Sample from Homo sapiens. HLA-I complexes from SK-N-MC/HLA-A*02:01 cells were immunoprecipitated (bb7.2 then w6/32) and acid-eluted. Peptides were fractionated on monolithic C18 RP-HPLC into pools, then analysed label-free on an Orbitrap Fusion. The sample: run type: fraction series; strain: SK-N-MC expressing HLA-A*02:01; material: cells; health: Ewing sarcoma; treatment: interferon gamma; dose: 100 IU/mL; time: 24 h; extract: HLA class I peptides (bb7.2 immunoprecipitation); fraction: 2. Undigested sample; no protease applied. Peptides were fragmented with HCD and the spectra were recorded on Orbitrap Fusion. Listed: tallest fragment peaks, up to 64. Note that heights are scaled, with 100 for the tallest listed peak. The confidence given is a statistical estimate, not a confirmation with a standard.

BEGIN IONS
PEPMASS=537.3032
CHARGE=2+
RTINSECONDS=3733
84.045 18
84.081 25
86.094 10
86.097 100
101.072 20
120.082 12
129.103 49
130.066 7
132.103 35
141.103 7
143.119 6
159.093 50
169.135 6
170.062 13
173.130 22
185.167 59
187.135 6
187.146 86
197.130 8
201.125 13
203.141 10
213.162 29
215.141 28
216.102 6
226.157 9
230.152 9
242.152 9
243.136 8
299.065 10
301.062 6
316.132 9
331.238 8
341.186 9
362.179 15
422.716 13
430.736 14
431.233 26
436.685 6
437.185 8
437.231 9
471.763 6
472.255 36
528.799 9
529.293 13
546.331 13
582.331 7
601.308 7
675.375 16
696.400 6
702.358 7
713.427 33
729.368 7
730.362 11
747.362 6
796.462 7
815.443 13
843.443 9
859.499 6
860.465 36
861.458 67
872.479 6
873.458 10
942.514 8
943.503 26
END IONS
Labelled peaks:
- y1, 132.103
- y2, 203.141
- y3, 331.238
- y5, 546.331
- y6, 675.375
- y7, 861.458
- y7^2, 431.233
- b2, 213.162
- b8, 942.514
- b8^2, 471.763
- y7-18, 843.443
- y7-17^2, 422.716
- a2, 185.167
- prec-17^2, 528.799
- int NT, 216.102
- int TK, 230.152
- int WE, 316.132
- imm E-18, 84.045
- imm K-17, 84.081
- imm L/I, 86.097
- imm W, 159.093
Top candidate: VLWENTKAL [99%]
PTMs: none
Chemical formula: C50H80N12O14
Monoisotopic mass: 1072.5917 Da
Error: +0.1 ppm
Intensity explained: 45%
Bonds covered: 6 of 8
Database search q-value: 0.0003
Taxon: Homo sapiens
Precursor neutral mass: 1072.592 Da
Order not fixed by the main ion series: V1-L2, N5-T6
Likely interfering peptide: TIM(+15.99)PKDIQL [z=2] - b2 215.141, b3 362.179, b6 702.358, y6 713.427, b7 815.443, y7 860.465, b8 943.503